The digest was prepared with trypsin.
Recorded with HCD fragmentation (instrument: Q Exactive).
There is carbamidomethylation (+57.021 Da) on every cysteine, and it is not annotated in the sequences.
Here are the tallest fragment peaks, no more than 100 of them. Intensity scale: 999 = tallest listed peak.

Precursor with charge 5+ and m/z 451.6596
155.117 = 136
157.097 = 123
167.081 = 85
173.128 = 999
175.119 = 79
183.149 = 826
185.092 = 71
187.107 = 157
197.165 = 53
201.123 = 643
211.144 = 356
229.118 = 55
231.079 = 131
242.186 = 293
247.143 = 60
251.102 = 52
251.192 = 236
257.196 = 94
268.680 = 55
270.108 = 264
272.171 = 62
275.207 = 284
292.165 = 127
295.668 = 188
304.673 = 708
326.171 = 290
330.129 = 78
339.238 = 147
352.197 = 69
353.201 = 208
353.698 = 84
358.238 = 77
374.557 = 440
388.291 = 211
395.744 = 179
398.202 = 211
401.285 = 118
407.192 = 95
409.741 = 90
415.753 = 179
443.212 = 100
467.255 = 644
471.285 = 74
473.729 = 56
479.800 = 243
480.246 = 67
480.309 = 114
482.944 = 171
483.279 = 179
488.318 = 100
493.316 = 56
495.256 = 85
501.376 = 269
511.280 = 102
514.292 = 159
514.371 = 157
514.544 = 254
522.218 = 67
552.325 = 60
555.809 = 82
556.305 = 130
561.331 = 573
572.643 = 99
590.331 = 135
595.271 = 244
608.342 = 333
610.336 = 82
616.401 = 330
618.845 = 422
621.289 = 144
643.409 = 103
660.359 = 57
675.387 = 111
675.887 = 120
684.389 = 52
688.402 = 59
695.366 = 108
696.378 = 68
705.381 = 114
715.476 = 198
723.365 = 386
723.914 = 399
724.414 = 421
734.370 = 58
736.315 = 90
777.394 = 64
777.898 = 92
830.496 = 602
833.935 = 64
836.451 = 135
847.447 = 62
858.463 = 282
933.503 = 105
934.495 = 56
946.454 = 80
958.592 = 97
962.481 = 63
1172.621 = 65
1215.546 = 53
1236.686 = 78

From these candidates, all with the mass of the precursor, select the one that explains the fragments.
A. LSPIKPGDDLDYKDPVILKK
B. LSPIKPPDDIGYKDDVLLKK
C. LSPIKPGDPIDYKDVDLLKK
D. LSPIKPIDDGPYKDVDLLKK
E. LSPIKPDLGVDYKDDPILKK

The answer is C. Matched b and y ions: 9 for A, 15 for B, 21 for C, 16 for D and 7 for E.

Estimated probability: 0.99
Peak labels:
a2 173.128
b2 201.123
y7 830.496
y9^2 561.331
y9^3 374.557
y10^2 618.845
y12^2 isotope 724.414
y12^2 723.914
internal-PIKPGD 608.342
y5 616.401
internal-DPI 326.171
y2 275.207
y15^2 858.463
y4 501.376
internal-PGD 270.108
internal-PGDPID 595.271
y8^2 479.800
y4^2 251.192
internal-KPGD 398.202
y3 388.291
y6 715.476
y7^2 415.753
y12^3 isotope 483.279
y12^3 482.944
internal-PIK 339.238
y11^2 isotope 675.887
y11^2 675.387
internal-DVDL 443.212
y15^3 572.643
y8 958.592
internal-DYK 407.192
y2-18 257.196
y10-17^2 610.336
y10 1236.686
internal-DVD 330.129
y6^2 358.238
y8-17^2 471.285
internal-PGDPI 480.246
internal-DYKD 522.218
y9-18^2 552.325
internal-PIKPG 493.316